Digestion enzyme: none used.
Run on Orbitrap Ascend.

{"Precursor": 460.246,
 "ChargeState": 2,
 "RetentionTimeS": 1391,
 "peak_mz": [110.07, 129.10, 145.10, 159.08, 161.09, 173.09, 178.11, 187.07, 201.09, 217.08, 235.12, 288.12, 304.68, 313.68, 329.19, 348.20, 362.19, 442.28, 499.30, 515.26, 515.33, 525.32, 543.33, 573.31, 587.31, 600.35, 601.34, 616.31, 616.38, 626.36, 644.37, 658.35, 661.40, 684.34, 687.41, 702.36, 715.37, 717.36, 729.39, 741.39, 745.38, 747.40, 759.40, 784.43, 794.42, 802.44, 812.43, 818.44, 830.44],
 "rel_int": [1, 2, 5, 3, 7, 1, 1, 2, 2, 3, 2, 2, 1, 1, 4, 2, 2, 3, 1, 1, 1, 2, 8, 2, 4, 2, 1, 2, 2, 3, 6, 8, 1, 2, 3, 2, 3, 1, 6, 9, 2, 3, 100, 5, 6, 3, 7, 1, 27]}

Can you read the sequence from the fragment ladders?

With m/z 460.246 and charge 2+, the precursor has a neutral mass of 918.477 Da.

Beginning at water plus a proton (19.018), read the y ions from the C-terminus:
y2 161.09: +142.07 = a mass that would fit A + A
y ion 747.40: +586.31 = a gap, not read here
y ion 818.44: +71.04 = A
Delta mass, final y ion to intact peptide (MH+): 101.04 = T

For the b series, read from the N-terminus and start from a proton (1.007):
b2 173.09: +172.08 = a gap consistent with A + T
b3 329.19: +156.10 = R
b4 442.28: +113.09 = L/I
b5 543.33: +101.05 = T
b6 644.37: +101.04 = T
b7 759.40: +115.03 = D
b8 830.44: +71.04 = A
Difference between MH+ less water and the last b ion: 71.03 = A

The match is the peptide TARLTTDAA. Its calculated mass is 918.477 Da. Telling L from I takes more than these masses.

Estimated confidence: 99%
Marked peaks: [(161.09, "y2"), (747.40, "y7"), (818.44, "y8"), (173.09, "b2"), (329.19, "b3"), (442.28, "b4"), (543.33, "b5"), (644.37, "b6"), (759.40, "b7"), (830.44, "b8"), (729.39, "y7-18"), (525.32, "b5-18"), (626.36, "b6-18"), (313.68, "b6-18^2"), (741.39, "b7-18"), (812.43, "b8-18"), (145.10, "a2"), (515.33, "a5"), (616.38, "a6"), (802.44, "a8"), (159.08, "internal DA-28"), (187.07, "internal DA"), (217.08, "internal TD"), (288.12, "internal TDA")]